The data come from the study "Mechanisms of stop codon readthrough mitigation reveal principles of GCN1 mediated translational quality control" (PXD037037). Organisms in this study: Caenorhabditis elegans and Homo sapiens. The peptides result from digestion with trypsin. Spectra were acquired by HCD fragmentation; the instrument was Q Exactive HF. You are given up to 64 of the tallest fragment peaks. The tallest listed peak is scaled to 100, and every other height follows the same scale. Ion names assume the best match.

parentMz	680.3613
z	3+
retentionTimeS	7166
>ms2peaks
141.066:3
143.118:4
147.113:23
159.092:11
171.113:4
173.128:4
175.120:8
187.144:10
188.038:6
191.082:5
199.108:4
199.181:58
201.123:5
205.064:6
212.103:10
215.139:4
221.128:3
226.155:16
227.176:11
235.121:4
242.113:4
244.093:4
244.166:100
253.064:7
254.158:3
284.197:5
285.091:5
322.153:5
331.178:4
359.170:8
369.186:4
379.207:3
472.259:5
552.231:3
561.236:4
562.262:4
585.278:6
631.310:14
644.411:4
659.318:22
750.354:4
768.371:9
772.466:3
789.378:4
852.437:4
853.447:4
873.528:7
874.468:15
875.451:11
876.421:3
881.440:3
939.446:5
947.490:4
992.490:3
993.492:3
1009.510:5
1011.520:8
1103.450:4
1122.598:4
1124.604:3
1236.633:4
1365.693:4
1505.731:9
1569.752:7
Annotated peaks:
143.118 internal IG-CO
147.113 y1
171.113 internal IG
199.108 internal PT
199.181 a2
205.064 internal GM[Oxidation]
226.155 y2-H2O
227.176 b2
235.121 internal HP
244.093 internal EN
244.166 y2
284.197 b3
379.207 internal QIH
631.310 internal PTAFVD
874.468 y8
1011.520 y9
1124.604 y10
Suggested sequence: IIGM[Oxidation]ENIQIHPTAFVDPK
Estimated probability: 90%
Chemical formula: C92H147N23O27S; Calculated mass: 2038.0557 Da; Share of listed intensity explained: 52%; Backbone bonds with an ion: 7 of 17; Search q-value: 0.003; Species: Caenorhabditis elegans; Residues the ladder does not order: M4-Q8, P11-D16